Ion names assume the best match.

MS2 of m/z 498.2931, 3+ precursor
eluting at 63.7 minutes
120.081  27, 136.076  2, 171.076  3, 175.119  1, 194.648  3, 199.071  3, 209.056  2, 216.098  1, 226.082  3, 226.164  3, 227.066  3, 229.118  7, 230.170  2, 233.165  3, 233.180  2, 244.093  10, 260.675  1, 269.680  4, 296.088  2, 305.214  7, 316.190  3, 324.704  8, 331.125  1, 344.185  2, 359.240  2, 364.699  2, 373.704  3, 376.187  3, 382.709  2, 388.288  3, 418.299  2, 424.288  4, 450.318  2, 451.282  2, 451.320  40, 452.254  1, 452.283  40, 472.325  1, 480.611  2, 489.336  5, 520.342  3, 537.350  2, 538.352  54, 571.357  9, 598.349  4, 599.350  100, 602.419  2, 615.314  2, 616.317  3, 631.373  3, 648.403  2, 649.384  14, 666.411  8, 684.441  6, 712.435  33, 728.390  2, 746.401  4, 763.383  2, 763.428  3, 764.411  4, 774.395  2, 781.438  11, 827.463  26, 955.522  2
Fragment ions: 451.320 (y1 +K[+304.2071]), 226.164 (y1^2), 538.352 (y2 +S), 269.680 (y2^2), 666.411 (y3 +Q), 781.438 (y4 +D), 452.283 (b1 +[+304.2071]-F), 599.350 (b2 +F), 712.435 (b3 +I), 827.463 (b4 +D), 955.522 (b5 +Q), 520.342 (y2-18), 260.675 (y2-18^2), 648.403 (y3-18), 649.384 (y3-17), 324.704 (y3-18^2), 763.428 (y4-18), 764.411 (y4-17), 382.709 (y4-17^2), 424.288 (a1), 571.357 (a2), 684.441 (a3), 216.098 (internal-QS), 229.118 (internal-ID), 244.093 (internal-DQ), 331.125 (internal-DQS), 376.187 (internal-FID), 120.081 (Imm-F), 305.214 (intact tag)
Best match: [+304.2071]-FFIDQSK[+304.2071]
Probability: 99%
Modifications: a TMTpro tag on the N-terminus and a TMTpro tag on K7
Chemical formula: C58[13C]14H111N11[15N]4O18
Error: -0.5 ppm
Explained intensity: 84%
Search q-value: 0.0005
Precursor neutral mass: 1491.857 Da
Stretches of unproven order: none

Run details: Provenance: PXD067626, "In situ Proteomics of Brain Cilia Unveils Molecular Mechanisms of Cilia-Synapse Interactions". The sample is from Mus musculus. Conditions of this sample: extract: streptavidin-enriched biotinylated proteins; fraction: fraction 9. Enzymatic digestion was performed using trypsin. Fragment ions were generated by HCD.